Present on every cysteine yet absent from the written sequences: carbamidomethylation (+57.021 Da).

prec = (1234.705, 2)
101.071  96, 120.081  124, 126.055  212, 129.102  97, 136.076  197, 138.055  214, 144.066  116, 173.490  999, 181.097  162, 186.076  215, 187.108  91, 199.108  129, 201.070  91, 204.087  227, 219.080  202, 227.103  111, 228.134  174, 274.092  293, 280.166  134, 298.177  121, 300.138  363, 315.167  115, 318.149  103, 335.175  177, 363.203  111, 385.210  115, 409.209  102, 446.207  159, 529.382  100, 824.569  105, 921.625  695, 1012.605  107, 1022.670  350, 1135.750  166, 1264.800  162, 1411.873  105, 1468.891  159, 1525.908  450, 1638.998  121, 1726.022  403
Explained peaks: [(529.382, "y4"), (824.569, "y7 +PVV"), (921.625, "y8 +P"), (1022.670, "y9 +T"), (1135.750, "y10 +I"), (1264.800, "y11 +E"), (1411.873, "y12 +F"), (1468.891, "y13 +G"), (1525.908, "y14 +G"), (1638.998, "y15 +L"), (1726.022, "y16 +S"), (219.080, "b2 +MS"), (318.149, "b3 +V"), (446.207, "b4 +Q"), (129.102, "y1-18"), (201.070, "b2-18"), (300.138, "b3-18"), (181.097, "int. PT-18"), (187.108, "int. SV"), (199.108, "int. PT"), (228.134, "int. VQ"), (280.166, "int. PTV-18"), (298.177, "int. PTV"), (315.167, "int. SVQ"), (385.210, "int. PTVS"), (101.071, "Imm-Q"), (120.081, "Imm-F")]
Interpretation: MSVQPTVSLGGFEITPPVVLRLK (99%)
Mods: none | Calculated monoisotopic mass: 2467.3873 Da | Share of listed intensity explained: 62% | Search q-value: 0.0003 | Protein's organism: Homo sapiens | Precursor neutral mass: 2467.395 Da

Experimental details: Organism(s): Homo sapiens. Proteolysis was carried out with trypsin. Fragment spectra were generated by HCD and measured on Orbitrap Fusion.